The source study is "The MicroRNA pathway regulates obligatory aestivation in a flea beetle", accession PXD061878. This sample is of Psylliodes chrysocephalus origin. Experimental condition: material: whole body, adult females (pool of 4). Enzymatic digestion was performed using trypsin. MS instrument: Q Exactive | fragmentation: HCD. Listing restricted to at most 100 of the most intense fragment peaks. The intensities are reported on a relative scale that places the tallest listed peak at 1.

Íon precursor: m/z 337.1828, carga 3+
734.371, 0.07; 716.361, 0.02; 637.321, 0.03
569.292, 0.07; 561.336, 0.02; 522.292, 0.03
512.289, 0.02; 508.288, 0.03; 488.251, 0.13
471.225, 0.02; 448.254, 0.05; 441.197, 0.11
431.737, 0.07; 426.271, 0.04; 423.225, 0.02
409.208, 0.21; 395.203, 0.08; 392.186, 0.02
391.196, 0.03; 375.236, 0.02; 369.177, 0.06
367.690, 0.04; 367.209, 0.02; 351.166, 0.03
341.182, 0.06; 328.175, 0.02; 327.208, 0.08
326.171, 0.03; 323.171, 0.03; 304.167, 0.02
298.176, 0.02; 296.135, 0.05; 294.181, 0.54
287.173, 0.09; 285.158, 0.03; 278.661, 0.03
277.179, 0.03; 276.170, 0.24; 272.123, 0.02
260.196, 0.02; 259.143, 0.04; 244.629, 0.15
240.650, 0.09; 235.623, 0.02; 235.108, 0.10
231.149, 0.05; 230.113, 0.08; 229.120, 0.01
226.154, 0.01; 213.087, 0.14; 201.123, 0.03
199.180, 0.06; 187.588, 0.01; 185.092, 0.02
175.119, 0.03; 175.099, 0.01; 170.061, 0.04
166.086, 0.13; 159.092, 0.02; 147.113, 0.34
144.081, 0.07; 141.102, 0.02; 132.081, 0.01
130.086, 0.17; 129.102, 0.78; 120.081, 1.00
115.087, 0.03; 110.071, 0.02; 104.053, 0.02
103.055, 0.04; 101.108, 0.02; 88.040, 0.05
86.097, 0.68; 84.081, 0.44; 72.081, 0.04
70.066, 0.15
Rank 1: FKPDIDFK
Conf.: confident
Other candidates: nothing close
Formula: C49H72N10O13
Mass error: -1.4 ppm
Matched intensity: 77%
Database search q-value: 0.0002
Protein match: Uncharacterized protein (PSYICH_LOCUS7784, A0A9P0GAI8)
Organism: Psylliodes chrysocephalus
Neutral mass: 1008.527 Da
Residues whose order the peaks leave open: none
Annotated peaks:
120.08: imm(F)
129.10: y1-H2O
86.10: imm(L/I)
294.18: y2
84.08: imm(K-NH3)
147.11: y1
276.17: b2
409.21: y3
130.09: y1-NH3
244.63: b4++
70.07: imm(P)
213.09: internal PD
488.25: b4
441.20: internal PDID
431.74: y7++
734.37: y6
341.18: internal KPD
88.04: imm(D)
367.69: y6++
259.14: b2-NH3
391.20: y3-H2O
326.17: internal PDI
637.32: y5
522.29: y4
201.12: internal DI-CO
471.23: b4-NH3
423.23: y7-NH3++
185.09: internal PD-CO
101.11: imm(K)
235.62: b4-H2O++
716.36: b6
226.15: internal KP
229.12: internal DI